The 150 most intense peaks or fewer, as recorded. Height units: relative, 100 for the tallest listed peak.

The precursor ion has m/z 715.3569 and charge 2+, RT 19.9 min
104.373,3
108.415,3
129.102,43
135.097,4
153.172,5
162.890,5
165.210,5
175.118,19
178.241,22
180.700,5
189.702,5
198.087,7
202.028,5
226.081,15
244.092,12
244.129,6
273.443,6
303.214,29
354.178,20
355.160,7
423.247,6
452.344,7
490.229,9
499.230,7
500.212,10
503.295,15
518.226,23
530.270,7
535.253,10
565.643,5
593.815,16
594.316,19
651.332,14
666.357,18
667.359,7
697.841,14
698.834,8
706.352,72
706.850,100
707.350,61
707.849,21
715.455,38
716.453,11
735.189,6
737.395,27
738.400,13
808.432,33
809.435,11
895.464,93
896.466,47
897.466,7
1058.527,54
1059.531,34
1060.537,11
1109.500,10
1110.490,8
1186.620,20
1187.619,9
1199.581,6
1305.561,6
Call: QDKYSAAYAEKR
Estimated probability: 99%
Other contenders: nothing close
Modified residues: none
Calculated mass: 1428.6997 Da
Error: -0.3 ppm
Backbone bonds with an ion: 10 of 11
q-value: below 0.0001
Species: Prevotella intermedia
Precursor neutral mass: 1428.699 Da
Residues the ladder does not order: A9-E10
Marked peaks: 175.118 y1; 226.081 b2-H2O; 244.092 b2; 244.129 int. DK; 303.214 y2; 354.178 b3-H2O; 355.160 b3-NH3; 503.295 y4; 518.226 b4-NH3; 535.253 b4; 593.815 y10^2; 594.316 y10^2 13C; 651.332 y11^2; 666.357 y5; 667.359 y5 13C; 706.352 p-H2O^2; 706.850 p-NH3^2; 707.350 p-NH3^2 13C; 707.849 p-NH3^2 13C2; 737.395 y6; 738.400 y6 13C; 808.432 y7; 809.435 y7 13C; 895.464 y8; 896.466 y8 13C; 897.466 y8 13C2; 1058.527 y9; 1059.531 y9 13C; 1060.537 y9 13C2; 1109.500 b10-H2O; 1186.620 y10; 1187.619 y10 13C

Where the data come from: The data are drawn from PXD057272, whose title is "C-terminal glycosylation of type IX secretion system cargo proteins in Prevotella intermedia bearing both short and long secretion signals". Sample from Prevotella intermedia ATCC 25611 = DSM 20706. Recorded for this sample: strain: ATCC 25611; medium: brain-heart infusion and tryptic soy broth with hemin, vitamin K and cysteine; time: 24 h growth. Protease: trypsin. The mass spectrometer used for acquisition was Orbitrap Fusion Lumos.